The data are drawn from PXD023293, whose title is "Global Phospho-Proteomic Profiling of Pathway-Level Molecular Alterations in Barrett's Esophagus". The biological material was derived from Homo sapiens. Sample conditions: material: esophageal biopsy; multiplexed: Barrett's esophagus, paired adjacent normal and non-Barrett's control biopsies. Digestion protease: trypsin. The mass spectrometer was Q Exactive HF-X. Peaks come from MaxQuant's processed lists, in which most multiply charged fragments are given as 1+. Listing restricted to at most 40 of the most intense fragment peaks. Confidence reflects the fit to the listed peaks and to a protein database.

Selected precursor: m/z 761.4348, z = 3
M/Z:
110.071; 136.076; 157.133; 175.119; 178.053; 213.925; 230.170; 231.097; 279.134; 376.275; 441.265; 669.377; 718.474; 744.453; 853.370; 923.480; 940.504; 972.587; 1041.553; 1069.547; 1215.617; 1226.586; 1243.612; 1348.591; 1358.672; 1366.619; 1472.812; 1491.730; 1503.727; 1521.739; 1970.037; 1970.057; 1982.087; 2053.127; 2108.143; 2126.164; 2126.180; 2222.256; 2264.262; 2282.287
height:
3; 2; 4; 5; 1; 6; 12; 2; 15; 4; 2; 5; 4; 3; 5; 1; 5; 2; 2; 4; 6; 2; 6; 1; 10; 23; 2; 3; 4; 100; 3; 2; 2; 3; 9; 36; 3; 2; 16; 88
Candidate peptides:
#1 [TMT6plex]-AANK[TMT6plex]EATQEAFMK[TMT6plex]R	strong
Formula: C91[13C]12H171N24[15N]3O28S
Precursor mass error: +0.2 ppm
Intensity explained: 28%
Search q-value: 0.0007
Source protein: Fructose-bisphosphate aldolase B (ALDOB, P05062)
Species: Homo sapiens
Neutral mass: 2281.283 Da
Labelled peaks: {"y1": 175.119, "tag ion": 230.170, "y5^2": 441.265, "b5": 972.587, "b10": 1472.812, "y13": 1982.087, "precursor": 2282.287}